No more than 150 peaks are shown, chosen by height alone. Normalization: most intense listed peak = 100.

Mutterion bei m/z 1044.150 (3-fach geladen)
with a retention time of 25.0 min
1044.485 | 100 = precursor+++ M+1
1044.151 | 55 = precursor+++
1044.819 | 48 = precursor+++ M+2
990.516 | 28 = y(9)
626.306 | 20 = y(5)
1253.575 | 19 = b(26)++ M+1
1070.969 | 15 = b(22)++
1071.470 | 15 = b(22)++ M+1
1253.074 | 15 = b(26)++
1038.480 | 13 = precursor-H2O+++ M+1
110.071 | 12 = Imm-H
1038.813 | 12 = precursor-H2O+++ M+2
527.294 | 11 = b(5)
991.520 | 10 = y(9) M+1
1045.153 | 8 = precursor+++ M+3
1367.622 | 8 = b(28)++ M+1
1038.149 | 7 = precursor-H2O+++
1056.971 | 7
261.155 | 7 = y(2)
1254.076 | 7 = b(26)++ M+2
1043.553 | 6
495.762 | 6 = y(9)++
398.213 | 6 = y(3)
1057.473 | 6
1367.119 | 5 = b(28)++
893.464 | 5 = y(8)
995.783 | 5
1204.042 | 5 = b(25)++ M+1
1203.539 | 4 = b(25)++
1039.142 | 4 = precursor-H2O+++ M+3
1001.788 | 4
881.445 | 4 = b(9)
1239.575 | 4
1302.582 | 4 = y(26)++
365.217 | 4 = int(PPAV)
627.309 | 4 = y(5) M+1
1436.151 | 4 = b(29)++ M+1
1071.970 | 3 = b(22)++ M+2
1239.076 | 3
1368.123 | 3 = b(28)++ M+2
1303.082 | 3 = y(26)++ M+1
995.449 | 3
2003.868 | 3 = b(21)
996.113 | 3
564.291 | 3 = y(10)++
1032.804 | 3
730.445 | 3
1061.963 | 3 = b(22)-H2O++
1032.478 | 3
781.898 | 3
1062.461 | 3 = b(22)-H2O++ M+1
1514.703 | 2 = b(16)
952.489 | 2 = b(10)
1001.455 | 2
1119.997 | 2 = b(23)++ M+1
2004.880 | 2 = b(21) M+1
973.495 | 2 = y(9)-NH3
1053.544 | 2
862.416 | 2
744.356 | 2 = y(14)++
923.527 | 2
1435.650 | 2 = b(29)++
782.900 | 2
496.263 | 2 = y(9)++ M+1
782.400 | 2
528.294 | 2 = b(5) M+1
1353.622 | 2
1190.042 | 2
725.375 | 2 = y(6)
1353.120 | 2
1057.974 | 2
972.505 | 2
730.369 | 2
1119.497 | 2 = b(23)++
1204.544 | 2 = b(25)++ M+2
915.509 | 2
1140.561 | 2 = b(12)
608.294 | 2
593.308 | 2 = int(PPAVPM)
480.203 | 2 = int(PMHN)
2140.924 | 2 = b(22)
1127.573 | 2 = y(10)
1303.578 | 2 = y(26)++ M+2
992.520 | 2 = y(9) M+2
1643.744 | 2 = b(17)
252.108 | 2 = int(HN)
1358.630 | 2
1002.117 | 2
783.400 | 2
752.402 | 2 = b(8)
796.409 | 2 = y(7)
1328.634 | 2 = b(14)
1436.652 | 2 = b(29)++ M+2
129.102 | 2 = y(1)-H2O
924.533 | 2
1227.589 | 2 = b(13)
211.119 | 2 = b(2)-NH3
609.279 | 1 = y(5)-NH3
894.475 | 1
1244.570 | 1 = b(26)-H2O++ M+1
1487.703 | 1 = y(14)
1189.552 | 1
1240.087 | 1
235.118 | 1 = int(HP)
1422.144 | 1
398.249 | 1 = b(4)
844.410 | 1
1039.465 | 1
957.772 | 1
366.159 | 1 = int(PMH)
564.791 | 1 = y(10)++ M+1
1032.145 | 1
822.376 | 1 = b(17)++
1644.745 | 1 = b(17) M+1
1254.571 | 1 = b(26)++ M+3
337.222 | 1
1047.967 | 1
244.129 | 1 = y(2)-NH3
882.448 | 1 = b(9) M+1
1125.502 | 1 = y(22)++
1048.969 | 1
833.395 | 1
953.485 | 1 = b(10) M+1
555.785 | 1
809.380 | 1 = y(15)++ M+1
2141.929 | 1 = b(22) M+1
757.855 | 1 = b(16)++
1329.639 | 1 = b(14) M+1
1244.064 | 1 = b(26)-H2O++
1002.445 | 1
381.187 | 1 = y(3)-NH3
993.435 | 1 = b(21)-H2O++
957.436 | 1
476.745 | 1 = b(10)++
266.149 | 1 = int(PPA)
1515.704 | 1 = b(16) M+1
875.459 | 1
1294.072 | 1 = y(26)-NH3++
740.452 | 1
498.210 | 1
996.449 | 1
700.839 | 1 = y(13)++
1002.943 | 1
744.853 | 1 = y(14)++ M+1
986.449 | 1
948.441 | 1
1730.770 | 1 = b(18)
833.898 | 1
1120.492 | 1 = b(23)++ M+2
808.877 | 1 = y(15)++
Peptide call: ARVAEPGAEATSSTGEESGSEHPPAVPMHNK (99%)
Modified residues: none
Molecular formula: C129H204N40O49S
Monoisotopic mass: 3129.4422 Da
Share of listed intensity explained: 84%
Bond coverage: 19 of 30

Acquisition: Taxonomy: Homo sapiens. The sample: strain: HEK293; material: cells; extract: total proteome; method: SILAC labelling; fraction: 08. Enzymatic digestion was performed using trypsin. The technique used to fragment the peptides was HCD.